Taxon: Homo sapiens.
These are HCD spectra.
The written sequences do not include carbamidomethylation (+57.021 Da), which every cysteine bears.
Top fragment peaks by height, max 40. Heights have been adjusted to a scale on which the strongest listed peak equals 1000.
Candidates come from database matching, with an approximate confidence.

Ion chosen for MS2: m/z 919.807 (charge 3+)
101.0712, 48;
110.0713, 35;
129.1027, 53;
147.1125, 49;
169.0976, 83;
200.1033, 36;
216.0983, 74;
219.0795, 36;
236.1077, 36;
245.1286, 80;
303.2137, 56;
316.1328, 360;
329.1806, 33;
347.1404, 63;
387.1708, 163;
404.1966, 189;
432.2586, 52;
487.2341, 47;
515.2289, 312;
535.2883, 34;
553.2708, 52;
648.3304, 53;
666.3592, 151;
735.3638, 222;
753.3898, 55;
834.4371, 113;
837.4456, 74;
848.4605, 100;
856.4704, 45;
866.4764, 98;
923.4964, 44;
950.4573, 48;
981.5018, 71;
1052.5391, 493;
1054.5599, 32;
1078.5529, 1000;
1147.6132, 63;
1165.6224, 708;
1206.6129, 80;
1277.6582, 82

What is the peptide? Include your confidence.
SGAISHLSLGEIPAM[Oxidation]AQPFVSSEERK
Confidence in the match: 99%

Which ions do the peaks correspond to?
147.1125	y1
303.2137	y2
432.2586	y3
648.3304	y5
735.3638	y6
834.4371	y7
981.5018	y8
1078.5529	y9
1206.6129	y10
1277.6582	y11
216.0983	b3
329.1806	b4
553.2708	b6
666.3592	b7
753.3898	b8
866.4764	b9
923.4964	b10
1052.5391	b11
1165.6224	b12
129.1027	y1-H2O
848.4605	b9-H2O
1147.6132	b12-H2O
169.0976	internal PA
200.1033	internal AQ
219.0795	internal AM[Oxidation]
245.1286	internal PF
316.1328	internal PAM[Oxidation]
347.1404	internal M[Oxidation]AQ
387.1708	internal PAM[Oxidation]A
515.2289	internal PAM[Oxidation]AQ
101.0712	imm. Q
110.0713	imm. H

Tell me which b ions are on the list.
b3, b4, b6, b7, b8, b9, b10, b11 and b12.

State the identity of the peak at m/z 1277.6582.
m/z 1277.6582: y11, the last 11 residues (AQPFVSSEERK), charge 1+.

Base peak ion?
m/z 1078.5529 is due to y9, that is, the last 9 residues (PFVSSEERK), charge 1+.

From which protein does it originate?
Glycogenin-1 (GYG1, P46976), residues 297 to 322.